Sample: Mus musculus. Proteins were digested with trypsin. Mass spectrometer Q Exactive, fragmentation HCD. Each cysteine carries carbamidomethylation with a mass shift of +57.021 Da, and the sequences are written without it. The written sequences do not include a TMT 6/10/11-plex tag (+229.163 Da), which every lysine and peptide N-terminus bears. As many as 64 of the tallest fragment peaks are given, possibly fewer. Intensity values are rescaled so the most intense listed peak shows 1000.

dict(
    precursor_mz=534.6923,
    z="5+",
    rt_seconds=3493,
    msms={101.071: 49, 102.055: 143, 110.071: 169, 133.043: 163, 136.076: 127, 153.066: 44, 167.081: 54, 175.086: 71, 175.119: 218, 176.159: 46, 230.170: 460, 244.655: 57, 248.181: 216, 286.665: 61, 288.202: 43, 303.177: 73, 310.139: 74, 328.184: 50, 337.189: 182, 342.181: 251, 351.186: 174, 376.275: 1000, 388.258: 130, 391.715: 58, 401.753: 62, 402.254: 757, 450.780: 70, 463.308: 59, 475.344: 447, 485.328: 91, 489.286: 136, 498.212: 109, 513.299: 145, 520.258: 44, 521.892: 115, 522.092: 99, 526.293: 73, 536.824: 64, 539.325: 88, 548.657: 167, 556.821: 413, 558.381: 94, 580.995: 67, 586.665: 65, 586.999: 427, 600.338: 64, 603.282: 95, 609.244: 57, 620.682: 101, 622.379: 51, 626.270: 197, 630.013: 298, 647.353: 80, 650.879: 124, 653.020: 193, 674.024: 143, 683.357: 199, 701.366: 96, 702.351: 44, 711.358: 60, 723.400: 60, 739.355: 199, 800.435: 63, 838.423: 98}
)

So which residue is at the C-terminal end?
K (lysine).

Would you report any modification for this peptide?
Yes, it carries oxidation on M13.

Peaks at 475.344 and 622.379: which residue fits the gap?
Observed 147.035, residue mass 147.035, matched to methionine (M) with oxidation.

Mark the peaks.
376.275 [y1], 475.344 [y2], 622.379 [y3], 402.254 [b3²⁺], 450.780 [b4²⁺], 556.821 [b6²⁺], 600.338 [b7²⁺], 548.657 [b9³⁺], 586.999 [b10³⁺], 630.013 [b11³⁺], 683.357 [b12³⁺], 558.381 [y3-CH4SO], 303.177 [y3-NH3²⁺], 521.892 [p-CH4SO⁵⁺], 310.139 [int(PPD)], 647.353 [int(DSSK)], 102.055 [Imm-E], 133.043 [Imm-C(cam)], 230.170 [whole tag], 522.092 [p-CH4SO⁵⁺+i]

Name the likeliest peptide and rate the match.
ESKPPDSSKDECM(+15.99)VK
Est. probability: 0.99

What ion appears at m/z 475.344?
The identity of the m/z 475.344 peak is y2: the last 2 residues (VK), charge 1+.

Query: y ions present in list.
y1, y2 and y3.